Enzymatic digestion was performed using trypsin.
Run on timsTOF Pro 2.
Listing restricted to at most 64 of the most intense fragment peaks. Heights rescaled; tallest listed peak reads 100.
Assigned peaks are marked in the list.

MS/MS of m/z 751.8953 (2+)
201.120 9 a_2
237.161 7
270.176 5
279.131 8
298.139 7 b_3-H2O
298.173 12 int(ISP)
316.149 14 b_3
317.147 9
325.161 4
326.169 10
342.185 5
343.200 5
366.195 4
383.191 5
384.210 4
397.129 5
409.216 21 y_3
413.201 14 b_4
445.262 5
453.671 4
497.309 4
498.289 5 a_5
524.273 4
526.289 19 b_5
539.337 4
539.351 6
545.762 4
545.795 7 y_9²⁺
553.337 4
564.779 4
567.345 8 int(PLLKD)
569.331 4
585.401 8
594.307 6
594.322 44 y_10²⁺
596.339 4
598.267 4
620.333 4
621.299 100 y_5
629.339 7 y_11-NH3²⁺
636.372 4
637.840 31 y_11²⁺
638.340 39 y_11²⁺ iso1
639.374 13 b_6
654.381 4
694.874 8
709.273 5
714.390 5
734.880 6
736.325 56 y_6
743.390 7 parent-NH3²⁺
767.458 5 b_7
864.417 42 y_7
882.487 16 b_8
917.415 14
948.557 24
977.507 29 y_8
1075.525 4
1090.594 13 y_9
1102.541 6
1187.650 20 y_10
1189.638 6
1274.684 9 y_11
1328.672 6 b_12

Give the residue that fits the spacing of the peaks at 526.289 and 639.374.
The gap equals 113.085 and corresponds to leucine or isoleucine (L/I), which has a residue mass of 113.084.

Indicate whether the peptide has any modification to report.
No reportable modification.

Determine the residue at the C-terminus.
Arginine, symbol R.

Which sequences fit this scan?
1) DISPLLKDPDSFR (confidence 0.99)

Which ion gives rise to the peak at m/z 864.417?
It is y_7 at m/z 864.417: the last 7 residues (KDPDSFR), charge 1+.